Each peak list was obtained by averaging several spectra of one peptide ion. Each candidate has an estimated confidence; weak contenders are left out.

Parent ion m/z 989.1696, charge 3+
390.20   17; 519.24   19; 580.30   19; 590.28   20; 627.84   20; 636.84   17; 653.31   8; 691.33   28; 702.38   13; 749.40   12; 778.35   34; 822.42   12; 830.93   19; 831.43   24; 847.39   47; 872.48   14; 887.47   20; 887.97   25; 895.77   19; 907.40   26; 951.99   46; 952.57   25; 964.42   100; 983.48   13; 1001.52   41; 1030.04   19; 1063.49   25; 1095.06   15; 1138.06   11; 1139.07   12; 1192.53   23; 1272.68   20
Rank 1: KIEPAYGLWTLPAGYLEVGESTAEGASR
Assignment confidence: near certain, 99%
Share of listed intensity explained: 91% | Bond coverage: 15 of 27 | Order taken from the database: K1-Y6, G7-L8, W9-T10, P12-G14, G25-R28
Fragment assignments:
y4: 390.20
y5: 519.24
b10++: 580.30
y6: 590.28
b11-H2O++: 627.84
b11++: 636.84
y13++: 653.31
y7: 691.33
b6: 702.38
b14++: 749.40
y8: 778.35
b15-NH3++: 822.42
b15++: 830.93
b15++ isotope: 831.43
y17++: 847.39
b8: 872.48
b16++: 887.47
b16++ isotope: 887.97
y9: 907.40
b17++: 951.99
y10: 964.42
parent-NH3+++: 983.48
b18++: 1001.52
b19++: 1030.04
y11: 1063.49
b21++: 1138.06
y12: 1192.53
b11: 1272.68

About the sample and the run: Species sampled: Zea mays. The fragments were produced by CID.